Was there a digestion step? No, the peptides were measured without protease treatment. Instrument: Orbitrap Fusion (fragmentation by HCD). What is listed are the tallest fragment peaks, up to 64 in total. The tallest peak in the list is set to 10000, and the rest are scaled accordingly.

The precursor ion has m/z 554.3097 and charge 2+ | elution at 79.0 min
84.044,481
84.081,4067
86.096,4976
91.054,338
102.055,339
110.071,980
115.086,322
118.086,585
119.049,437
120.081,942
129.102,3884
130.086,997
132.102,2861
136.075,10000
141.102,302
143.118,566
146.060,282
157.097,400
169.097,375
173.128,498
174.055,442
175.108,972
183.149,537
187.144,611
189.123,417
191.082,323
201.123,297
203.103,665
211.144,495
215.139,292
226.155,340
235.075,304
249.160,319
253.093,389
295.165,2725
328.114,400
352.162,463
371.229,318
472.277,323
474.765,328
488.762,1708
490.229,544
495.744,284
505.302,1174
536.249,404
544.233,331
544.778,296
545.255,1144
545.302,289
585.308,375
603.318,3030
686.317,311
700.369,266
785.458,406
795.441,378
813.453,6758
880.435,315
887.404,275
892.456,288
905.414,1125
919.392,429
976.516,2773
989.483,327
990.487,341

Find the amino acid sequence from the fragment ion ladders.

From precursor m/z 554.3097 and charge 2+, the neutral mass comes to 1106.605 Da.

Series: y; read from: C-terminus; start: water plus a proton (19.018):
y1 132.102: +113.084 = L/I
y2 295.165: +163.063 = Y
y4 505.302: +210.137 = possibly L/I + P (order not shown)
End of the y ladder to MH+: 602.31 = an open gap

b series, read from the N-terminus, starting from a proton (1.007):
b ion 371.229: +370.222 = an open gap
b ion 472.277: +101.048 = T
b ion 603.318: +131.041 = M
b ion 700.369: +97.051 = P
b ion 813.453: +113.084 = L/I
b ion 976.516: +163.063 = Y
End of the b ladder to MH+ - H2O: 113.09 = L/I

These singly charged ions give only part of the sequence: <gap 370.222>TMPLYL. L is written for L/I.

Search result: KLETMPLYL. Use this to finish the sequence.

370.222 Da is KLE, whose residues add up to 370.222.
Peptide mass: 1106.605 Da (calculated).

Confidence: very high
Explained peaks: 84.04 Imm-E-H2O | 84.08 Imm-K-NH3 | 86.10 Imm-L/I | 102.06 Imm-E | 132.10 y1 | 136.08 Imm-Y | 183.15 int. PL-CO | 211.14 int. PL | 295.17 y2 | 371.23 b3 | 472.28 b4 | 488.76 b8++ | 505.30 y4 | 545.30 precursor-H2O++ | 585.31 b5-H2O | 603.32 b5 | 700.37 b6 | 785.46 a7 | 795.44 b7-H2O | 813.45 b7 | 976.52 b8